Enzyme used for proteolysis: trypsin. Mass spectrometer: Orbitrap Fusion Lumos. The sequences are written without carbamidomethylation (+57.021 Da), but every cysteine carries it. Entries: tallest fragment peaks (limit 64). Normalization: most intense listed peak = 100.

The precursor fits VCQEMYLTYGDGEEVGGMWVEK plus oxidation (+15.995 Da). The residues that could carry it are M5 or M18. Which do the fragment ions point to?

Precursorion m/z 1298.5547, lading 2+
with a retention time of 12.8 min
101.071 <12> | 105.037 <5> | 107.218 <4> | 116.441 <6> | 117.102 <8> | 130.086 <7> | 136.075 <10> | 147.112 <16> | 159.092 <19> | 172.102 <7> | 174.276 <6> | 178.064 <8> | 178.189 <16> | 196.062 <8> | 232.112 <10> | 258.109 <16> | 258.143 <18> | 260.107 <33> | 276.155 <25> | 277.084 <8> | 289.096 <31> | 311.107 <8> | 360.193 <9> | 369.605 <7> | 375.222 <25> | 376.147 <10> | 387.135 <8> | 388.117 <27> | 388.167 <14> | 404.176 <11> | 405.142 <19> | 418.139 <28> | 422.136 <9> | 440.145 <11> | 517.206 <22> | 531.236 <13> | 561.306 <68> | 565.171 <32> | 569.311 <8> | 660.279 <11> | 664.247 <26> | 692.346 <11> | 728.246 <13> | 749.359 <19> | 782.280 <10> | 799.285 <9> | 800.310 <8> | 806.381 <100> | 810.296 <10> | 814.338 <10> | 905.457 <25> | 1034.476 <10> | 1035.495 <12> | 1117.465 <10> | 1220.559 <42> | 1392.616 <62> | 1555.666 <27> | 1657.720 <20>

Placement on M5 fits y7 at 806.381, y11 at 1220.559 and y13 at 1392.616; placement on M18 does not. The peptide is VCQEM[+15.9949]YLTYGDGEEVGGMWVEK; the site is M5.

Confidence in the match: very high, 99%
Peak labels:
ion	m/z
y1	147.112
y2	276.155
y3	375.222
y4	561.306
y5	692.346
y6	749.359
y7	806.381
y8	905.457
y11	1220.559
y13	1392.616
y14	1555.666
b2	260.107
b3	388.167
b4	517.206
b5	664.247
y1-NH3	130.086
y2-H2O	258.143
a2	232.112
int QE	258.109
int EM[+15.9949]	277.084
int CQ	289.096
int M[+15.9949]Y	311.107
int QEM[+15.9949]-H2O	387.135
int QEM[+15.9949]	405.142
int CQE	418.139
int EM[+15.9949]Y-H2O	422.136
int EM[+15.9949]Y	440.145
int CQEM[+15.9949]	565.171
Q immonium	101.071
Y immonium	136.075
W immonium	159.092